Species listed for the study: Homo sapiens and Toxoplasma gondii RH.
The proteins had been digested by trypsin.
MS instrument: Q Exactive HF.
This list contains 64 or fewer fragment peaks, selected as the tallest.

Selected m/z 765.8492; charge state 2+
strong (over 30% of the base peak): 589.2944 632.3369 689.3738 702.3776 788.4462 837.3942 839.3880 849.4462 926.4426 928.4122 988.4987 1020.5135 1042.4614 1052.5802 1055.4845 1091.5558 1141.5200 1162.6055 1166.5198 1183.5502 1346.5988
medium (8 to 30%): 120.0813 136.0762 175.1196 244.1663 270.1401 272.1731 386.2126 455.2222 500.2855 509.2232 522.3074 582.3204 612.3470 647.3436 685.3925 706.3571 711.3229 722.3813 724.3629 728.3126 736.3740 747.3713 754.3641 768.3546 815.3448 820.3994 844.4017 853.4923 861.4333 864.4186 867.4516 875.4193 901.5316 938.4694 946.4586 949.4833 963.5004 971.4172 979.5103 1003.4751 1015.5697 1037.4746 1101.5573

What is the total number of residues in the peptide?
Residue count: 12.

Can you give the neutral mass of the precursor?
With 1.00728 as the proton mass, (m/z − 1.00728) × 2 = 1529.684 Da.

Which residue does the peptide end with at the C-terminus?
Residue: arginine (R).

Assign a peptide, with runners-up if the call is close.
SPYQEW(ox)SDYLAR
Certainty: fairly confident
Runners-up: none found

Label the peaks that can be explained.
y1	175.1196
y4	522.3074
y6	724.3629
y7	926.4426
y8	1055.4845
y9	1183.5502
y10	1346.5988
y6-H2O	706.3571
y8-H2O	1037.4746
y9-NH3	1166.5198
Imm-Y	136.0762

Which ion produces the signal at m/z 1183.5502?
Peak m/z 1183.5502 -> y9: the last 9 residues (QEWSDYLAR), charge 1+.

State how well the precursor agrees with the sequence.
The m/z should be 765.8466 in theory, so the error is +3.4 ppm.